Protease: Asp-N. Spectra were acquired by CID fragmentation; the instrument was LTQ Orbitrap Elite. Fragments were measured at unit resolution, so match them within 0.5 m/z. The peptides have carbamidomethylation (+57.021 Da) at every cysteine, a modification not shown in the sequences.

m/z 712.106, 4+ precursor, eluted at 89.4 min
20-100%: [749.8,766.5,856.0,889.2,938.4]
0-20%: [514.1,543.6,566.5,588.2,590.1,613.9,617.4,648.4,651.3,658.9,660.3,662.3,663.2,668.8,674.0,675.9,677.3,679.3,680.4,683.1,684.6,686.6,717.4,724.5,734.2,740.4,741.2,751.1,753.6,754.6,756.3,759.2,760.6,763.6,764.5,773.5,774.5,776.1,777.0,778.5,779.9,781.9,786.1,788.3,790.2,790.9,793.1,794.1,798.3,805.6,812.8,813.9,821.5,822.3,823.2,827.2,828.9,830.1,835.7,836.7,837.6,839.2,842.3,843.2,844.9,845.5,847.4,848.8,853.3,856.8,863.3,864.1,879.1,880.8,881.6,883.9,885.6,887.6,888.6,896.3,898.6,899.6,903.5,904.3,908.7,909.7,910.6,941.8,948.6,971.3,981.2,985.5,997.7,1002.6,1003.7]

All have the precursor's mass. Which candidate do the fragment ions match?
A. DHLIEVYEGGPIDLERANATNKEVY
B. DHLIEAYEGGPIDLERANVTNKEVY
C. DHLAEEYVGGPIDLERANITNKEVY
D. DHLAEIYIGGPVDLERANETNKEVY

Option B: DHLIEAYEGGPIDLERANVTNKEVY. Matched b and y ions: 11 for A, 20 for B, 14 for C and 15 for D.

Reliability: 99%
Interpreted peaks:
- b6, 679.3
- b6 13C, 680.4
- b14-H2O++ or y6, 753.6
- b23+++, 856.0
- y15++, 880.8
- b24+++, 889.2
- y17++, 938.4